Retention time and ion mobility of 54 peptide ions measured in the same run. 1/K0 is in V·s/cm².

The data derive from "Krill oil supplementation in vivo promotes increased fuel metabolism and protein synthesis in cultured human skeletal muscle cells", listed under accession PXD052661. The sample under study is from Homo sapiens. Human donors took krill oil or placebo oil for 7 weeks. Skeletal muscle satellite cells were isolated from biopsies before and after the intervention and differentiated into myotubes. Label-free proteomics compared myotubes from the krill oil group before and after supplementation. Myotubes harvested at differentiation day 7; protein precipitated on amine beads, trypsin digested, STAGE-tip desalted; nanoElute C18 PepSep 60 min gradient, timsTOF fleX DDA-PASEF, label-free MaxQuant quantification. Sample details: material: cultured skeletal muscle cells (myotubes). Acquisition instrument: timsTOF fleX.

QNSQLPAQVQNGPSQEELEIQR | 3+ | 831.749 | 26.4 min | 0.873
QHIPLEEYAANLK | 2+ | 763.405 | 27.2 min | 0.974
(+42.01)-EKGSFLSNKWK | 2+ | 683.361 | 45.4 min | 0.890
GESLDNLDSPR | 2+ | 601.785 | 16.6 min | 0.860
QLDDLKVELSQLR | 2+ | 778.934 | 32.5 min | 0.991
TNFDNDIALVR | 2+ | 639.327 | 28.2 min | 0.860
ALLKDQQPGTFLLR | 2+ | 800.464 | 29.4 min | 0.998
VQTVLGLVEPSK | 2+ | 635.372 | 31.5 min | 0.872
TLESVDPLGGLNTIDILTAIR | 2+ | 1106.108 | 59.6 min | 1.144
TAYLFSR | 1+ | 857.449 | 20.0 min | 1.231
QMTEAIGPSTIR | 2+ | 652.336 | 20.6 min | 0.868
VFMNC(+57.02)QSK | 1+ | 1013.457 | 9.9 min | 1.271
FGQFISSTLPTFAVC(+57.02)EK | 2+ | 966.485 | 45.4 min | 1.051
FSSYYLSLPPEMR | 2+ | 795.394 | 39.4 min | 0.953
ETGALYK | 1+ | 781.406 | 8.8 min | 1.167
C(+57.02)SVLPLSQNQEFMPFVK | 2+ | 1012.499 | 47.1 min | 1.052
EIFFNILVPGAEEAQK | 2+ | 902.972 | 50.8 min | 1.012
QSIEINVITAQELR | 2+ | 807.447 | 35.5 min | 0.966
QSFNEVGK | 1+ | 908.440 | 9.4 min | 1.256
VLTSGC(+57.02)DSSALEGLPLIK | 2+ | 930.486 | 40.6 min | 1.033
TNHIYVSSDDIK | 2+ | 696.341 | 13.9 min | 0.900
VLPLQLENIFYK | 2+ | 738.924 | 50.2 min | 0.937
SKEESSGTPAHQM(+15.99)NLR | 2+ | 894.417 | 2.5 min | 0.986
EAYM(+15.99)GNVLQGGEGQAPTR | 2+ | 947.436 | 18.0 min | 0.993
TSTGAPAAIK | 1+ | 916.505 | 9.1 min | 1.274
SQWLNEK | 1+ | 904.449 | 12.8 min | 1.260
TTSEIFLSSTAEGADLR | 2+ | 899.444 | 31.6 min | 1.017
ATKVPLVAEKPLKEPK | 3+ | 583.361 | 14.1 min | 0.865
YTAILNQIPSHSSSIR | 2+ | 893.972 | 24.1 min | 1.077
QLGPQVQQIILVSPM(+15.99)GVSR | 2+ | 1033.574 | 39.6 min | 1.083
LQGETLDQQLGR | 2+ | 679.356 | 19.2 min | 0.875
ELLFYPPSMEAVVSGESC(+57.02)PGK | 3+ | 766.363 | 48.6 min | 0.919
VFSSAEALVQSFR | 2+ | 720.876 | 38.4 min | 0.913
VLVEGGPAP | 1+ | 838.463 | 22.3 min | 1.214
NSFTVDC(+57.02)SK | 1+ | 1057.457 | 11.2 min | 1.273
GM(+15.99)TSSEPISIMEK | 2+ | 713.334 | 22.2 min | 0.901
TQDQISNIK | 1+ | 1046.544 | 10.4 min | 1.275
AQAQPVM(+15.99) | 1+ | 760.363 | 7.9 min | 1.139
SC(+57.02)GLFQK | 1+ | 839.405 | 13.2 min | 1.208
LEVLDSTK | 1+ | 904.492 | 16.3 min | 1.268
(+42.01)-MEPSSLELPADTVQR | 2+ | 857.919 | 40.4 min | 0.999
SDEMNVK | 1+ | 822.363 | 7.4 min | 1.199
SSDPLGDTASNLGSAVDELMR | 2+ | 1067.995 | 52.1 min | 1.096
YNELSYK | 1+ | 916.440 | 12.0 min | 1.252
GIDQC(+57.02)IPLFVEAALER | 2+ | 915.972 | 55.8 min | 1.019
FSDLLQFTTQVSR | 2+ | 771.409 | 40.1 min | 0.942
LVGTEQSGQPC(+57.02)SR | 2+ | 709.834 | 8.9 min | 0.881
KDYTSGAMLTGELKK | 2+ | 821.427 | 17.2 min | 1.005
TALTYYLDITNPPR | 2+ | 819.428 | 39.4 min | 0.974
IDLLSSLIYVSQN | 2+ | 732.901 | 59.9 min | 0.914
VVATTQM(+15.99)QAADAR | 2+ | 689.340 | 8.4 min | 0.890
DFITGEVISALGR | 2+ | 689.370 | 48.7 min | 0.885
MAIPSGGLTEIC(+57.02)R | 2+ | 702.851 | 30.2 min | 0.891
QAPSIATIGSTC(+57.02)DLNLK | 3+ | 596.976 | 32.2 min | 0.858